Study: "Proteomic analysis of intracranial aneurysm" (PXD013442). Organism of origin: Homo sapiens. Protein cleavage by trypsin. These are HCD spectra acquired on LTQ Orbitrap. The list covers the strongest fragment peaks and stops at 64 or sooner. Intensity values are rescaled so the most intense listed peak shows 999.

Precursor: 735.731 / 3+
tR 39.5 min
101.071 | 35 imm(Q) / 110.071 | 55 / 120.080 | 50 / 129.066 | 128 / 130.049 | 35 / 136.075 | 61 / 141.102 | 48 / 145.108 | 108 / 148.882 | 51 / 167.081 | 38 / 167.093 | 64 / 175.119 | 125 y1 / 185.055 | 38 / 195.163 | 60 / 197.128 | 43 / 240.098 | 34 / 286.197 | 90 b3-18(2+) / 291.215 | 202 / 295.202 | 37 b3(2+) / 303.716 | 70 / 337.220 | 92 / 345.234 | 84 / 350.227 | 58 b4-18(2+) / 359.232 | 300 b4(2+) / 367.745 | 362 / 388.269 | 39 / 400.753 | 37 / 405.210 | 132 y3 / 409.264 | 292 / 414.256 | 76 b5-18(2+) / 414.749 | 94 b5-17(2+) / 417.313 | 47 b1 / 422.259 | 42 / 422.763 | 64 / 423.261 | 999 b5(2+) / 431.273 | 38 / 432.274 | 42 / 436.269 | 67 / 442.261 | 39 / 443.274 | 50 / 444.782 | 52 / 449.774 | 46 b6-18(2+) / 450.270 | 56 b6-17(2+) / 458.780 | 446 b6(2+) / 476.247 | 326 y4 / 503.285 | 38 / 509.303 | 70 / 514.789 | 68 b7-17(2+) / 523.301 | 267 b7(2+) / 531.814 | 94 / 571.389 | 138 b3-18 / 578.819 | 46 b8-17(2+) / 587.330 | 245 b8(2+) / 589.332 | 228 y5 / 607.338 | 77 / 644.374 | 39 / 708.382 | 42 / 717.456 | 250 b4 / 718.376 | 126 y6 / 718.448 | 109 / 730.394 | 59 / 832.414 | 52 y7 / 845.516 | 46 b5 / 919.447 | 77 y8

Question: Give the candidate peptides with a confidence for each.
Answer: {"[+144.1021]-K[+144.1021]ATQQAEQLSNELATER": "99%"}

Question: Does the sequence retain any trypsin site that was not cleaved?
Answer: Uncut after K1; total 1.

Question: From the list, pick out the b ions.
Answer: b1, b3, b4, b5, b6, b7 and b8.